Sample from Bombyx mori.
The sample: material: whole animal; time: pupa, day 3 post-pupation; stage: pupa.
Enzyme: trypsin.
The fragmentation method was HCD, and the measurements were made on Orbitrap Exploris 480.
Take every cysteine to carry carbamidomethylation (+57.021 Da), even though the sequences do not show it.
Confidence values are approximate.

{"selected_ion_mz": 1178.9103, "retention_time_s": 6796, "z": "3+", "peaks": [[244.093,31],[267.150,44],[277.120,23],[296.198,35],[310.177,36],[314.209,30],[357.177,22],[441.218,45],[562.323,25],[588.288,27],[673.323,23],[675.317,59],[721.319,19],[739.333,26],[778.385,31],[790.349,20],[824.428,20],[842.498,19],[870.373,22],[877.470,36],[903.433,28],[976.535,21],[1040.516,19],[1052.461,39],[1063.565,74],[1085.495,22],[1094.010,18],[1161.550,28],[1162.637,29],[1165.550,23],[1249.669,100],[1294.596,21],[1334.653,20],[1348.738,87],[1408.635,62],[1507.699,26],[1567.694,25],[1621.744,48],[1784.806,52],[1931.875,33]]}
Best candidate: QDIEEEDLREYFSTFGNIVSVSVVTDKETGK
Estimated probability: 90%
Other candidates: nothing close
Formula: C154H240N38O57
Error: +1.2 ppm
Cleavages seen: 10 of 30
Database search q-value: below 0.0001
From protein: Heterogeneous nuclear ribonucleoprotein A1 (100101226, Q1HPT3)
Location: 117-147
Organism: Bombyx mori
Peak assignments: y12 (1249.669); y13 (1348.738); y10 (1063.565); y8 (877.470); b2 (244.093); y11 (1162.637); y5 (562.323); b12 (1567.694); b18-NH3++ (1085.495); b3 (357.177); y9 (976.535); b18++ (1094.010)
Likely interfering peptide: ILSLFYNVNEISYEAEYYK (2+), giving y2 (310.177); b3 (314.209); y5 (673.323); y8 (1052.461); y9 (1165.550); y10 (1294.596); y11 (1408.635); y12 (1507.699); y13 (1621.744); y14 (1784.806); y15 (1931.875)